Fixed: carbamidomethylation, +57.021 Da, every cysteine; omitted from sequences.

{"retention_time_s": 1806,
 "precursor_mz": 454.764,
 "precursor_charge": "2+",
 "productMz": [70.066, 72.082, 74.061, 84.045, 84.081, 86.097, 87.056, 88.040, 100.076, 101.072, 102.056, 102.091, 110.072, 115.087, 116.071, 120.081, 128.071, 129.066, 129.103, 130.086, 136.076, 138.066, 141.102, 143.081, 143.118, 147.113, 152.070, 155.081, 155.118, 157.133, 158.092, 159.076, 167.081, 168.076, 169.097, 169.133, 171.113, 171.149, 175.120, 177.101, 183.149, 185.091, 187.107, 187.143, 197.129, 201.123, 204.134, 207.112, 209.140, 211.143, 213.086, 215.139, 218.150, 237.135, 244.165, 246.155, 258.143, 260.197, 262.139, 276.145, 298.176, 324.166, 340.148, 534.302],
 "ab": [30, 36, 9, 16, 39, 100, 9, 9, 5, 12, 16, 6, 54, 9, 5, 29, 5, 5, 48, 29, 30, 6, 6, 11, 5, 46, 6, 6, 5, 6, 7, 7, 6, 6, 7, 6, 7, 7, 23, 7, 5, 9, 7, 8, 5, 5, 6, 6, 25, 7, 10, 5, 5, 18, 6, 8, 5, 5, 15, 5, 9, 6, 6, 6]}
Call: HVSPIIDK
Assignment confidence: 98%
Other candidates: none close
Chemical formula: C41H69N11O12; Monoisotopic mass: 907.5127 Da; Bond coverage: 5 of 7; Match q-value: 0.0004; Source protein: Transcription-associated protein 1 (trr-1, G5EEV2); Protein positions: 2924-2931; Organism: Caenorhabditis elegans; Observed mass: 907.513 Da
Explained peaks:
70.066  Imm-P
72.082  Imm-V
84.081  Imm-K-NH3
86.097  Imm-L/I
88.040  Imm-D
110.072  Imm-H
129.103  y1-H2O
130.086  y1-NH3
147.113  y1
167.081  internal SP-H2O
169.097  internal VS-H2O
183.149  internal PI-CO
185.091  internal SP
187.107  internal VS
209.140  a2
211.143  internal PI
237.135  b2
262.139  y2
298.176  internal SPI
324.166  b3
534.302  b5

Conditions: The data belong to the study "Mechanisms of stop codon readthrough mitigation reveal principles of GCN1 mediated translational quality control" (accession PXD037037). Organisms in this study: Caenorhabditis elegans and Homo sapiens. Digestion protease: trypsin. Instrument: Q Exactive HF; fragmentation: HCD.